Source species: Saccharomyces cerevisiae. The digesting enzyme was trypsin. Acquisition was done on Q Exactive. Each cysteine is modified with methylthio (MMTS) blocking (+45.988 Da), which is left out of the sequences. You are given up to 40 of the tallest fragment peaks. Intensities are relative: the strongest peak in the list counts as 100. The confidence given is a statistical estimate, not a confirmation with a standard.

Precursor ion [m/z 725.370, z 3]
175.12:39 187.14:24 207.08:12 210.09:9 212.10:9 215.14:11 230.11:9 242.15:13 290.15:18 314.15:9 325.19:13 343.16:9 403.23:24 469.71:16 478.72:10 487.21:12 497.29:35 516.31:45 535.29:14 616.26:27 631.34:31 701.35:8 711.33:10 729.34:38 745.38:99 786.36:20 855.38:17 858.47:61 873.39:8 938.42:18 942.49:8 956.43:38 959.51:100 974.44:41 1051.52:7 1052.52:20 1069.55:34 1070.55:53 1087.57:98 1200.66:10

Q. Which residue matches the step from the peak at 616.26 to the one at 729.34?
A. The residue matching the gap of 113.08 is leucine or isoleucine (L/I), residue mass 113.08.

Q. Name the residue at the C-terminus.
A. Residue: arginine (R).

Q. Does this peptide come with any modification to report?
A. The answer is no.

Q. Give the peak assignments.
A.
m/z 175.12: y1
m/z 290.15: y2
m/z 403.23: y3
m/z 516.31: y4
m/z 631.34: y5
m/z 745.38: y6
m/z 858.47: y7
m/z 959.51: y8
m/z 1087.57: y9
m/z 1200.66: y10
m/z 487.21: b5
m/z 616.26: b6
m/z 729.34: b7
m/z 786.36: b8
m/z 873.39: b9
m/z 974.44: b10
m/z 942.49: y8-NH3
m/z 1070.55: y9-NH3
m/z 535.29: y9-H2O++
m/z 711.33: b7-H2O
m/z 855.38: b9-H2O
m/z 956.43: b10-H2O
m/z 478.72: b10-H2O++
m/z 701.35: a7
m/z 187.14: internal TI-CO
m/z 212.10: internal QT-H2O
m/z 215.14: internal TI
m/z 230.11: internal QT
m/z 242.15: internal IQ
m/z 343.16: internal LND

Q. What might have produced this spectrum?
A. DGKGEEIGSTIQTLNDLIDR - 0.99

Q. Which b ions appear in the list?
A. b5, b6, b7, b8, b9 and b10.

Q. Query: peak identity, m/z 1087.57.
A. Peak at m/z 1087.57, assigned y9: the last 9 residues (QTLNDLIDR), charge 1+.